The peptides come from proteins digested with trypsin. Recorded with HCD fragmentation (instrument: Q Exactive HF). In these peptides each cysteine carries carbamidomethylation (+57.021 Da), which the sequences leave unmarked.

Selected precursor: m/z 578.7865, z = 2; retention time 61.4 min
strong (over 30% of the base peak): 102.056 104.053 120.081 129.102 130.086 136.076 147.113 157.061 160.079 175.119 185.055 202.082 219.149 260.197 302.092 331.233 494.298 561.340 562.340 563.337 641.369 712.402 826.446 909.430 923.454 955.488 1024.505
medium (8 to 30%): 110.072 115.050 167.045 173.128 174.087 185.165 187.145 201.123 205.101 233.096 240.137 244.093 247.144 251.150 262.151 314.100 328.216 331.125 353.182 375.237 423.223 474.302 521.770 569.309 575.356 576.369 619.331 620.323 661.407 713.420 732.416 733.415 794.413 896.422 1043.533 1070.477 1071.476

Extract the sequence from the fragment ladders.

The precursor has m/z 578.7865 and charge 2+, which gives a neutral mass of 1155.558 Da.

y ions read from the C-terminal end; the starting point is water plus a proton (19.018):
y1 147.113: +128.095 = K
y2 260.197: +113.084 = L/I
y3 331.233: +71.036 = A
y4 494.298: +163.065 = Y
y5 641.369: +147.071 = F
y6 712.402: +71.033 = A
y7 826.446: +114.044 = N
y8 955.488: +129.042 = E
How far from the last y ion to MH+? 201.08 = perhaps N + S (order unknown)

In the b series, reading runs from the N-terminus and begins at a proton (1.007):
b2 202.082: +201.075 = perhaps N + S (order unknown)
b3 331.125: +129.043 = E

The steps fix (201.075 Da)ENAFYALK, where a mass stands for residues that they leave open. Any L could be I.

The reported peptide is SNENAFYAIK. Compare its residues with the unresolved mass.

The gap of 201.075 is SN, calculated 201.075.
Total: 1155.556 Da calculated, 1155.558 Da from the precursor.

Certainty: high, 99%
Ion assignments: 102.056 is immonium E | 120.081 is immonium F | 129.102 is y1-H2O | 130.086 is y1-NH3 | 136.076 is immonium Y | 147.113 is y1 | 174.087 is a2 | 185.055 is b2-NH3 | 202.082 is b2 | 244.093 is int. NE | 260.197 is y2 | 314.100 is b3-NH3 | 331.125 is b3 | 331.233 is y3 | 494.298 is y4 | 641.369 is y5 | 712.402 is y6 | 826.446 is y7 | 955.488 is y8